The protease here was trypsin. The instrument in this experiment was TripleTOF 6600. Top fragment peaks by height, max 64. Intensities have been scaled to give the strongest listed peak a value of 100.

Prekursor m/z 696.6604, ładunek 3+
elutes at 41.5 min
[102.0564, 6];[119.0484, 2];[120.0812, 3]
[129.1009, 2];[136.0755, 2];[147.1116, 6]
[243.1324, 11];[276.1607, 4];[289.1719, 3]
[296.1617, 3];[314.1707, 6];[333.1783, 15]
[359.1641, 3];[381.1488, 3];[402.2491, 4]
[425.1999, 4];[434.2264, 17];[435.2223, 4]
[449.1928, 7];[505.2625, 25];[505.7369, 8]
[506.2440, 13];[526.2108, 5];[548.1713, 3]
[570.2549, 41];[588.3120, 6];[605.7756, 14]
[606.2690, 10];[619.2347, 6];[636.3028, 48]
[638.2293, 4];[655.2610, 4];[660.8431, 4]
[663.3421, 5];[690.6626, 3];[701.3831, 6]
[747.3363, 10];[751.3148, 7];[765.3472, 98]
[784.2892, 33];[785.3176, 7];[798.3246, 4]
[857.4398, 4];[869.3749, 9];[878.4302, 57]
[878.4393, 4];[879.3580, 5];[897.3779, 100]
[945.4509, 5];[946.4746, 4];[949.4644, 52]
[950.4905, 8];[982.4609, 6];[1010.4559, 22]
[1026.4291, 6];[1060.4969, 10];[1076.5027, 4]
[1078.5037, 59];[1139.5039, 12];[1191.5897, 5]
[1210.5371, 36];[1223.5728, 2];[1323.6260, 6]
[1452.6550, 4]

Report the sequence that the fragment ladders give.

Precursor at m/z 696.6604 and 3+, hence neutral mass 2086.959 Da.

y series read C-terminus first; origin at water plus a proton (19.018):
y1 147.1116: +128.0938 = K
y2 276.1607: +129.0491 = E
y3 333.1783: +57.0176 = G
y4 434.2264: +101.0481 = T
y5 505.2625: +71.0361 = A
y6 636.3028: +131.0403 = M
y7 765.3472: +129.0444 = E
y8 878.4302: +113.0830 = L/I
y9 949.4644: +71.0342 = A
y10 1078.5037: +129.0393 = E
y11 1191.5897: +113.0860 = L/I
Final y -> MH+: 896.38 = an unassigned stretch

b fragments, read from the N-terminus, starting with one proton (1.007):
b 526.2108: +525.2035 = an unassigned stretch
b 655.2610: +129.0502 = E
b 784.2892: +129.0282 = E
b 897.3779: +113.0887 = L/I
b 1010.4559: +113.0780 = L/I
b 1139.5039: +129.0480 = E
b 1210.5371: +71.0332 = A
b 1323.6260: +113.0889 = L/I
b 1452.6550: +129.0290 = E

Together the steps give <gap 525.2035>EELLEALEMATGEK, with each open stretch written as its mass. I and L are not distinguished.

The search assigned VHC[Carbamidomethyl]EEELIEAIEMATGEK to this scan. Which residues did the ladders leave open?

Gap 525.2035 -> VHC[Carbamidomethyl]E (525.201)
Its calculated mass is 2086.955 Da, and the precursor gives 2086.959.

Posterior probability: 99%
Ion assignments: {"Imm-E": 102.06, "y1-H2O+": 129.10, "y1+": 147.11, "internal-EL": 243.13, "y2+": 276.16, "internal-IEA-H2O": 296.16, "internal-IEA": 314.17, "y3+": 333.18, "y4+": 434.23, "b7++": 449.19, "y5+": 505.26, "b8++": 505.74, "b4+": 526.21, "b9++": 570.25, "b10++": 605.78, "y6+": 636.30, "b5+": 655.26, "precursor-H2O+++": 690.66, "y7-H2O+": 747.34, "y7+": 765.35, "b6+": 784.29, "y8+": 878.43, "b7-H2O+": 879.36, "b7+": 897.38, "y9+": 949.46, "a8+": 982.46, "b8+": 1010.46, "y10-H2O+": 1060.50, "y10+": 1078.50, "b9+": 1139.50, "y11+": 1191.59, "b10+": 1210.54, "b11+": 1323.63, "b12+": 1452.66}
Further peaks fit a co-eluting peptide: DHQPC[Carbamidomethyl]IIFMDEIDAIGGR (3+, m/z 696.33): b3+ 381.15, y4+ 402.25, y6+ 588.31, b6+ 751.31, y10+ 1076.50, y11+ 1223.57